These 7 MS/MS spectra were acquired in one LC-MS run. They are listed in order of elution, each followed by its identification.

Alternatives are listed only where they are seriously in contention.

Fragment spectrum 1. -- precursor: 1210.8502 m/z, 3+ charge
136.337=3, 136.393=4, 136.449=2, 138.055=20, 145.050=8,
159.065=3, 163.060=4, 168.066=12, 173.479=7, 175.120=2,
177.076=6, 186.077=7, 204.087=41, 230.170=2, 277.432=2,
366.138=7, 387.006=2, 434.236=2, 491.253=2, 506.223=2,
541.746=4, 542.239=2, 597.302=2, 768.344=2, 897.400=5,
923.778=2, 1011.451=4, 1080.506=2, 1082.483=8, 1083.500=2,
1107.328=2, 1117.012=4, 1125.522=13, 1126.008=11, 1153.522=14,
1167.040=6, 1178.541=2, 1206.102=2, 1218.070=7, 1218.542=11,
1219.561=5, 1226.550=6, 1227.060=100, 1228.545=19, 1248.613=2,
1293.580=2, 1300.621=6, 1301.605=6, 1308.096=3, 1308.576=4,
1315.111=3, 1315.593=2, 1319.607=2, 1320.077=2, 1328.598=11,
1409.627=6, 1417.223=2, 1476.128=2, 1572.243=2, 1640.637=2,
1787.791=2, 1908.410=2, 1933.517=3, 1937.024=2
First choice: (tmt)-TC(cam)YNENAAPSTTN(HexNAc2Hex6)YTSAR at M+2
Confidence: probable, 90%
Modified residues: a TMT 6/10/11-plex tag on the N-terminus, carbamidomethylation on C2 and an N-glycan of composition HexNAc2Hex6 on N13
Protein: GH16 domain-containing protein (CHLRE_02g115950v5, A0A2K3E3A1)
Taxon: Chlamydomonas reinhardtii
Annotated peaks: oxonium HexNAc fragment (138.06), oxonium HexNAc-2H2O (168.07), y1 (175.12), oxonium HexNAc-H2O (186.08), oxonium HexNAc (204.09), whole tag (230.17), oxonium HexHexNAc (366.14), y4 (434.24), b2 (491.25), y5 (597.30), b5 (897.40), b6 (1011.45), y10-NH3 (1080.51), b7 (1082.48), Y0++ (1125.52), b8 (1153.52), Y1++ (1227.06), b10-H2O (1319.61), Y2++ (1328.60), Y3++ (1409.63)

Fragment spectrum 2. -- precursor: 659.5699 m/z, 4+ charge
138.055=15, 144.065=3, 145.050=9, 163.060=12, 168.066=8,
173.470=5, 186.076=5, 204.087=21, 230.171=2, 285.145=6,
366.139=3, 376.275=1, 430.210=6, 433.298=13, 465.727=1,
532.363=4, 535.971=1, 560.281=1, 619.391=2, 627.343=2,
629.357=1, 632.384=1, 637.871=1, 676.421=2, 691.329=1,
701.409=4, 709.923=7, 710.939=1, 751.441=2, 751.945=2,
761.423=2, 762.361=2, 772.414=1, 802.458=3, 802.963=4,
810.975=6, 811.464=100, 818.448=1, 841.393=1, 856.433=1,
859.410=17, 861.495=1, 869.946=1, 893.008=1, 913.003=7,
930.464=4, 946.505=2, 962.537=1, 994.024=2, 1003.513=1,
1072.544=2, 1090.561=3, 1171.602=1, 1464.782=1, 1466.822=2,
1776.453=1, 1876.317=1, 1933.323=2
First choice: (tmt)-N(HexNAc2Hex5)LTGQGSVGK(tmt)
Confidence: probable, 90%
Modified residues: a TMT 6/10/11-plex tag on the N-terminus, an N-glycan of composition HexNAc2Hex5 on N1 and a TMT 6/10/11-plex tag on K10
Protein: Flagellar associated protein (CHLRE_12g544450v5, A0A2K3D6N5)
Taxon: Chlamydomonas reinhardtii
Annotated peaks: oxonium HexNAc fragment (138.06), oxonium HexNAc fragment (144.07), oxonium HexNAc-2H2O (168.07), oxonium HexNAc-H2O (186.08), oxonium HexNAc (204.09), whole tag (230.17), oxonium HexHexNAc (366.14), y1 (376.28), y2 (433.30), y3 (532.36), y4 (619.39), y5 (676.42), Y0++ (709.92), Y1++ (811.46), y7 (861.50), Y2++ (913.00), y8 (962.54), Y3++ (994.02)

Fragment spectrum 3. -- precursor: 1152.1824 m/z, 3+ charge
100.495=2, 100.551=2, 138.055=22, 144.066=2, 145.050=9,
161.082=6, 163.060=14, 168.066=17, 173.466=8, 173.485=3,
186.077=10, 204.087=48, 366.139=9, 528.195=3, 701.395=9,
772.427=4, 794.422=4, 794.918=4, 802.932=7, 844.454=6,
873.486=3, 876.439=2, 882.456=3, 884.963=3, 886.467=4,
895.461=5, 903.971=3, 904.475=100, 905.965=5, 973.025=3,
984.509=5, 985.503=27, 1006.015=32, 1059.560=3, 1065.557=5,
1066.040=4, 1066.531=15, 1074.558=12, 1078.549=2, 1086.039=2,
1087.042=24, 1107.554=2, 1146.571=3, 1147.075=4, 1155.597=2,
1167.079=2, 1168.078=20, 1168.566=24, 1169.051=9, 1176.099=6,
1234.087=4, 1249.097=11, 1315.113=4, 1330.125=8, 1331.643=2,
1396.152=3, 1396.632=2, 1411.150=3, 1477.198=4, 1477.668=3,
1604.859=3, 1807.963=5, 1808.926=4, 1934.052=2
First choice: (tmt)-NTTWTAPAGTTVR with an N-glycan of about 1849 Da, composition not settled, taking the precursor as the M+1 isotope peak
Confidence: probable, 90%
Annotated peaks: oxonium HexNAc fragment (138.06), oxonium HexNAc fragment (144.07), oxonium HexNAc-2H2O (168.07), oxonium HexNAc-H2O (186.08), oxonium HexNAc (204.09), oxonium HexHexNAc (366.14), oxonium Hex2HexNAc (528.20), y7 (701.40), y8 (772.43), Y0++ (802.93), y9 (873.49), b6-H2O (886.47), b6 (904.48), b7-NH3 (984.51), Y2++ (1006.02), y10 (1059.56), Y3++ (1087.04), Y4++ (1168.08), Y5++ (1249.10), Y0 (1604.86)

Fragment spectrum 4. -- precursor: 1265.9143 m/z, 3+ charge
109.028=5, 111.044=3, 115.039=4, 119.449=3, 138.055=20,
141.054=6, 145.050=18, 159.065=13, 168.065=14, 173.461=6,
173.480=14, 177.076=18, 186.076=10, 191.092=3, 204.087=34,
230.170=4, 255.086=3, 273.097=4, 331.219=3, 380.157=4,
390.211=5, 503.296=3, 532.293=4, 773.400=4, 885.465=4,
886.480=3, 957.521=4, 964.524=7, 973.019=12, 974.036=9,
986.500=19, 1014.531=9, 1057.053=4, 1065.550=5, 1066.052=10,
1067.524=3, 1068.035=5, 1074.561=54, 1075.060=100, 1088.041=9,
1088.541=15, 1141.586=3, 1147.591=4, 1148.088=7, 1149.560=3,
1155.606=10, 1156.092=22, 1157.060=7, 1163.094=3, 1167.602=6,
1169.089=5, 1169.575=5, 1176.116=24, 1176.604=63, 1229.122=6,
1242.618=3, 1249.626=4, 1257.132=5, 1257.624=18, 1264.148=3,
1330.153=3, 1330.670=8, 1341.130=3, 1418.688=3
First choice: (tmt)-TSGGPSGIAGN(HexNAc6Hex3Fuc1)NTVIGSAR
Confidence: probable, 90%
Modified residues: a TMT 6/10/11-plex tag on the N-terminus and an N-glycan of composition HexNAc6Hex3Fuc1 on N11
Protein: Fibrocystin-L (CHLRE_07g340450v5, A0A2K3DKH4)
Taxon: Chlamydomonas reinhardtii
Annotated peaks: oxonium HexNAc fragment (138.06), oxonium HexNAc-2H2O (168.07), oxonium HexNAc-H2O (186.08), oxonium HexNAc (204.09), whole tag (230.17), b1 (331.22), y4 (390.21), y5 (503.30), b4 (532.29), b7 (773.40), b8 (886.48), b9 (957.52), Y0++ (973.02), b10 (1014.53), Y1++ (1074.56), Y1++ isotope (1075.06), Y1+Fuc++ (1147.59), Y1+Fuc++ isotope (1148.09), y12-NH3 (1155.61), Y2++ (1176.12), b12 (1242.62), Y3++ (1257.13)

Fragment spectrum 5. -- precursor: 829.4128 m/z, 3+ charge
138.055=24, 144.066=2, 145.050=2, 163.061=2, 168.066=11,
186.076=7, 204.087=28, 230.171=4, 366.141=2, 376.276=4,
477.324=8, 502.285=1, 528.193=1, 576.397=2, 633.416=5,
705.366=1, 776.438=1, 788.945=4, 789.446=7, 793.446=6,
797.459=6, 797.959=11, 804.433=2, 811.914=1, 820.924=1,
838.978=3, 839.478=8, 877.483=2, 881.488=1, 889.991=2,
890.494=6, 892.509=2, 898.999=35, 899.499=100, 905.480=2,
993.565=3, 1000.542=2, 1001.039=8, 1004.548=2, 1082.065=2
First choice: (tmt)-GTN(HexNAc2Hex3)VTVC(cam)GVTK(tmt)
Confidence: probable, 90%
Modified residues: a TMT 6/10/11-plex tag on the N-terminus, an N-glycan of composition HexNAc2Hex3 on N3, carbamidomethylation on C7 and a TMT 6/10/11-plex tag on K11
Protein: Pherophorin domain-containing protein (CHLRE_24g755997v5, A0A2K3CN56)
Taxon: Chlamydomonas reinhardtii
Annotated peaks: oxonium HexNAc fragment (138.06), oxonium HexNAc fragment (144.07), oxonium HexNAc-2H2O (168.07), oxonium HexNAc-H2O (186.08), oxonium HexNAc (204.09), whole tag (230.17), oxonium HexHexNAc (366.14), y1 (376.28), y2 (477.32), b3 (502.29), oxonium Hex2HexNAc (528.19), y3 (576.40), y4 (633.42), y5 (793.45), Y0++ (797.46), Y0++ isotope (797.96), y6 (892.51), Y1++ (899.00), y7 (993.57), Y2++ (1000.54)

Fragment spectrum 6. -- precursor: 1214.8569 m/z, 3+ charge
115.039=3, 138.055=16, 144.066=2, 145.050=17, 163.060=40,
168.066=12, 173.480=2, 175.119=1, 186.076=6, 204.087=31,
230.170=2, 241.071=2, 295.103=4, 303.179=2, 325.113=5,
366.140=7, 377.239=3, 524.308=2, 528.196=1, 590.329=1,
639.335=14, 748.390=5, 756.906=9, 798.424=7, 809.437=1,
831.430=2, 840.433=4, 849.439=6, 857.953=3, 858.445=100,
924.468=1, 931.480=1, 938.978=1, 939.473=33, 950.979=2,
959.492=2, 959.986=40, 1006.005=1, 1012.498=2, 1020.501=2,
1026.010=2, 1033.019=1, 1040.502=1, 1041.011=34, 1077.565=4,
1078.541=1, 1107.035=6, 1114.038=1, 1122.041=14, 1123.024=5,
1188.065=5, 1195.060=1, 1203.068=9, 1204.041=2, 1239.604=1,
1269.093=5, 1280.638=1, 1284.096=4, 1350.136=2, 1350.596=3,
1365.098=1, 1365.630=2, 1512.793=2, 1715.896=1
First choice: (tmt)-FFDGLNASVAGR carrying about 2158 Da of N-glycan of unsettled composition, taking the precursor as the M+2 isotope peak
Confidence: probable, 90%
Annotated peaks: oxonium HexNAc fragment (138.06), oxonium HexNAc fragment (144.07), oxonium HexNAc-2H2O (168.07), y1 (175.12), oxonium HexNAc-H2O (186.08), oxonium HexNAc (204.09), whole tag (230.17), y3 (303.18), oxonium HexHexNAc (366.14), b1 (377.24), b2 (524.31), oxonium Hex2HexNAc (528.20), b3 (639.34), b5 (809.44), y10 (959.49), Y3++ (1026.01), Y4++ (1107.04), Y5++ (1188.07)

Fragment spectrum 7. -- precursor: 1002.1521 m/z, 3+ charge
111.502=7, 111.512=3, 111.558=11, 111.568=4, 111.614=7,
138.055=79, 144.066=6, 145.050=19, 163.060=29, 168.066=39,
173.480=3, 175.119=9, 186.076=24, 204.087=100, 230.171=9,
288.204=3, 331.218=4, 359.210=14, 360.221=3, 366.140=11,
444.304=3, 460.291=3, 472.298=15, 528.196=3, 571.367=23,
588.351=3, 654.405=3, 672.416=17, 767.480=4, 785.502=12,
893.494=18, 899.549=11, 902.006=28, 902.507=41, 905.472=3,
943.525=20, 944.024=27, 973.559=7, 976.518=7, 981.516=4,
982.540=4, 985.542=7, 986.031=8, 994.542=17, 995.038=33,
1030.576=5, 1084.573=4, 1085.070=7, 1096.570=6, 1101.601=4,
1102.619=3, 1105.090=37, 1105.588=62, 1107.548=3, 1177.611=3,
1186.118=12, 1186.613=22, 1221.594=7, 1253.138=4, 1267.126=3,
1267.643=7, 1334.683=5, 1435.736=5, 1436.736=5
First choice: (tmt)-ELVTINMANQTALR with an N-glycan of about 1200 Da, composition not settled, taking the precursor as the M+1 isotope peak
Confidence: probable, 90%
Annotated peaks: oxonium HexNAc fragment (138.06), oxonium HexNAc fragment (144.07), oxonium HexNAc-2H2O (168.07), y1 (175.12), oxonium HexNAc-H2O (186.08), oxonium HexNAc (204.09), whole tag (230.17), y2 (288.20), a1 (331.22), b1 (359.21), oxonium HexHexNAc (366.14), a2 (444.30), y4 (460.29), b2 (472.30), oxonium Hex2HexNAc (528.20), b3 (571.37), y5 (588.35), b4-H2O (654.41), b4 (672.42), b5-H2O (767.48), b5 (785.50), b6 (899.55), Y0++ (902.01), Y0++ isotope (902.51), b7 (1030.58), b8 (1101.60), Y2++ (1105.09), Y2++ isotope (1105.59), Y3++ (1186.12), Y3++ isotope (1186.61), Y4++ (1267.13)

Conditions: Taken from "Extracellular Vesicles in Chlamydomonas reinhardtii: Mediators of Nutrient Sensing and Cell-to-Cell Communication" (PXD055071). Organism of origin: Chlamydomonas reinhardtii. Proteins were digested with trypsin. Mass spectrometer: Orbitrap Fusion. Fragmentation method: HCD.